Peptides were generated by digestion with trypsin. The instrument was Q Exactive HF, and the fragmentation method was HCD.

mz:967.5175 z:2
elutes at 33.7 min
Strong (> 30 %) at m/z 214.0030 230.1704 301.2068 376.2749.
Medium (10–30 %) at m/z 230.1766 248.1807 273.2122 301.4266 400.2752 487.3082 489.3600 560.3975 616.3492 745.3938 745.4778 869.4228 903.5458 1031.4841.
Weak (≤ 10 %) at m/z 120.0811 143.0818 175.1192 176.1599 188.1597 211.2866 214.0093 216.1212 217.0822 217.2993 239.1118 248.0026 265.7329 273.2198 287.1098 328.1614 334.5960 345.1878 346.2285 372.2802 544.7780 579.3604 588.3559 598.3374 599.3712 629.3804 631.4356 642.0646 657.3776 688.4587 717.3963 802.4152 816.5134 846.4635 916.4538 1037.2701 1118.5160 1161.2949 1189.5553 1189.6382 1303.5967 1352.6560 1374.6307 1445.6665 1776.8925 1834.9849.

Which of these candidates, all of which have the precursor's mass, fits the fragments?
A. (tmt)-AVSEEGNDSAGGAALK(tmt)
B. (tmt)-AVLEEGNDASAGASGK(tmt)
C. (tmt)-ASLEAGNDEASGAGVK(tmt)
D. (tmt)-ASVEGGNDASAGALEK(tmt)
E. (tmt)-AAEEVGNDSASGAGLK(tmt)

(tmt)-AVSEEGNDSAGGAALK(tmt), option A. A count of matched b and y ions gives 22 for A, 3 for B, 2 for C, 4 for D and 4 for E.

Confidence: confident
Marked peaks:
* 143.0818 = int. AA
* 217.0822 = int. SE
* 230.1704 = tag ion
* 273.2122 = a1
* 301.2068 = b1
* 372.2802 = a2
* 376.2749 = y1
* 400.2752 = b2
* 487.3082 = b3
* 489.3600 = y2
* 560.3975 = y3
* 588.3559 = a4
* 598.3374 = b4-H2O
* 616.3492 = b4
* 631.4356 = y4
* 688.4587 = y5
* 717.3963 = a5
* 745.3938 = b5
* 745.4778 = y6
* 802.4152 = b6
* 816.5134 = y7
* 903.5458 = y8
* 916.4538 = b7
* 1031.4841 = b8
* 1118.5160 = b9
* 1189.5553 = b10
* 1189.6382 = y11
* 1303.5967 = b12
* 1374.6307 = b13
* 1445.6665 = b14